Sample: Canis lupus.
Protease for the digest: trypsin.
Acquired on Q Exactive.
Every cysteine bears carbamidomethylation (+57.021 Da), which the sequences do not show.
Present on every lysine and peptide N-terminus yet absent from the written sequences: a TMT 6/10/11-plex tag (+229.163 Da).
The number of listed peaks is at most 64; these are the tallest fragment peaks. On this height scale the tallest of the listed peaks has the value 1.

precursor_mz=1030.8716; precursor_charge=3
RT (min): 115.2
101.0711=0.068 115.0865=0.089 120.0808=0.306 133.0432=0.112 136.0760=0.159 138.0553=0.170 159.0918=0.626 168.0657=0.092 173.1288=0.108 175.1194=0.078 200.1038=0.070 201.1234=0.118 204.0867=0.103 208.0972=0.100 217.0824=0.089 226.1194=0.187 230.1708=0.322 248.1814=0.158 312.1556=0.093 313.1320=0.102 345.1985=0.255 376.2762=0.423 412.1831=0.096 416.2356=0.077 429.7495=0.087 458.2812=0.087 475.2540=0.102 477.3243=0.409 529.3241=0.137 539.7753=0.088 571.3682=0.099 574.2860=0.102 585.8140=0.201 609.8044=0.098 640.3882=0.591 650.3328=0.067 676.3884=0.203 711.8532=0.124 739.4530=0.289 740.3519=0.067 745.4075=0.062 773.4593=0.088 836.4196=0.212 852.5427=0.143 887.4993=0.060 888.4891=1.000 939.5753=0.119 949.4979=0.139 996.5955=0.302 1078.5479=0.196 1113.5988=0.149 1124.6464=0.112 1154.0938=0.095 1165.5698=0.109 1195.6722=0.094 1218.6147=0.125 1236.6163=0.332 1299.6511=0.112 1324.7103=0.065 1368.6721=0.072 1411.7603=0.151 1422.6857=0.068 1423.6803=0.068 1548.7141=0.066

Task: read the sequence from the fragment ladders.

Precursor m/z 1030.8716 at 3+ works out to 3089.593 Da neutral mass.

y-ion series, C-terminus onward, starting at 19.018 (water plus a proton):
y1 376.2762: +357.2584 = K(+229.16)
y2 477.3243: +101.0481 = T
y3 640.3882: +163.0639 = Y
y4 739.4530: +99.0648 = V
y5 852.5427: +113.0897 = L/I
y6 939.5753: +87.0326 = S
y7 996.5955: +57.0202 = G
y8 1124.6464: +128.0509 = Q
y 1411.7603: +287.1139 = a gap (could be T + W, in either order)
MH+ - last y ion: 1678.84 = a gap that this step does not resolve

We read the b series from the N-terminus, starting from a proton (1.007):
b1 345.1985: +344.1912 = tentatively D, after taking off the terminal +229.16
b2 416.2356: +71.0371 = A
b3 529.3241: +113.0885 = L/I
b4 676.3884: +147.0643 = F
b5 836.4196: +160.0312 = C(+57.02)
b6 949.4979: +113.0783 = L/I
b7 1078.5479: +129.0500 = E
b8 1165.5698: +87.0219 = S
b9 1236.6163: +71.0465 = A
b10 1422.6857: +186.0694 = W

From b 1422.6857, y 1411.7603 and the neutral mass: 257.16 = a gap (could be R + T, in either order)

So far the sequence reads [344.1912]ALFCLESAW[257.16][287.1139]QGSLVYTK, with masses in place of the unread parts. Leu and Ile weigh the same, so both are written L.

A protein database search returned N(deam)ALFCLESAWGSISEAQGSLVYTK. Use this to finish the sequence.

(tmt)-N(deam) accounts for the 344.1912 gap (calc. 344.190).
GSI accounts for the 257.16 gap (calc. 257.138).
SEA accounts for the 287.1139 gap (calc. 287.112).
Peptide mass: 3089.579 Da (calculated).

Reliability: confident
Matched peaks: 376.2762 y1 | 477.3243 y2 | 640.3882 y3 | 739.4530 y4 | 852.5427 y5 | 939.5753 y6 | 996.5955 y7 | 1124.6464 y8 | 1411.7603 y11 | 345.1985 b1 | 416.2356 b2 | 529.3241 b3 | 676.3884 b4 | 836.4196 b5 | 949.4979 b6 | 1078.5479 b7 | 1165.5698 b8 | 1236.6163 b9 | 1422.6857 b10 | 1218.6147 b9-H2O | 173.1288 int(SI-CO) | 200.1038 int(AQ) | 201.1234 int(SI) | 217.0824 int(ES) | 101.0711 imm Q | 120.0808 imm F | 133.0432 imm C(cam) | 136.0760 imm Y | 159.0918 imm W | 230.1708 cleaved tag | 1423.6803 b10 isotope